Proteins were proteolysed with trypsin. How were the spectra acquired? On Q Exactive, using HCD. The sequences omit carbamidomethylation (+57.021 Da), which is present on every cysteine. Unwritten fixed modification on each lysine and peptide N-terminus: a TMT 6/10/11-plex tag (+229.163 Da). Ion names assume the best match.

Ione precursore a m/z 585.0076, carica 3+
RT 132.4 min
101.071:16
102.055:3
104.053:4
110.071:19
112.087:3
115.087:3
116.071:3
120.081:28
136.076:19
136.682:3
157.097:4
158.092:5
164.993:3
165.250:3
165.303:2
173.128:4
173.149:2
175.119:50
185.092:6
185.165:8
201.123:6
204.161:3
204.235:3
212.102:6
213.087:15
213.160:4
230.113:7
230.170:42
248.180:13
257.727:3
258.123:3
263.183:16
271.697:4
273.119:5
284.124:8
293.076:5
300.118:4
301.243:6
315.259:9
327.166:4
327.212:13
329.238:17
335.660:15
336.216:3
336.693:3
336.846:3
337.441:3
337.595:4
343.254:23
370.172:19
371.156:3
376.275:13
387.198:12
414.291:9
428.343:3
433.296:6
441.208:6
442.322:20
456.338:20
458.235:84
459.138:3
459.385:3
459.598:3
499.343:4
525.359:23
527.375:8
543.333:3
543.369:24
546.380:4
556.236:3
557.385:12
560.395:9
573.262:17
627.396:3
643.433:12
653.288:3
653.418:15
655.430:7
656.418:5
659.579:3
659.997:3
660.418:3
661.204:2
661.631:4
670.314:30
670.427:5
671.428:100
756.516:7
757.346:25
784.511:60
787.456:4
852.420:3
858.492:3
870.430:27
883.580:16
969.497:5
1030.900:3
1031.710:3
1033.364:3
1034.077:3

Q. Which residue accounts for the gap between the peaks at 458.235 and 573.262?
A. The residue mass of aspartate (D) is 115.027, which matches the gap of 115.027.

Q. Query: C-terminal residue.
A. That is arginine (R).

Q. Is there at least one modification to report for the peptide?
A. No modification to report.

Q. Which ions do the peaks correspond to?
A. 671.428 is b4, 458.235 is y4, 784.511 is b5, 175.119 is y1, 230.170 is whole tag, 670.314 is y6, 870.430 is y8, 757.346 is y7, 543.369 is b3, 525.359 is b3-H2O, 442.322 is b2, 370.172 is y3-NH3, 573.262 is y5, 329.238 is b1, 101.071 is Q immonium, 883.580 is b6, 213.087 is internal-PD, 653.418 is b4-H2O, 335.660 is y6^2+, 387.198 is y3, 643.433 is a4, 185.165 is internal-LV-CO, 284.124 is internal-PDA, 230.113 is internal-TQ, 756.516 is a5, 441.208 is y4-NH3, 185.092 is internal-SP, 212.102 is internal-TQ-H2O, 301.243 is a1, 201.123 is internal-LS, 273.119 is y2-NH3, 158.092 is y1-NH3, 969.497 is y9, 157.097 is internal-SP-CO, 213.160 is internal-LV, 300.118 is internal-SPD, 173.128 is internal-LS-CO, 556.236 is y5-NH3, 112.087 is R-NH3 immonium, 852.420 is y8-H2O, 653.288 is y6-NH3, 371.156 is internal-SPDA

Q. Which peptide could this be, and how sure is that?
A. VLTQLVLSPDAPDR, probability 99%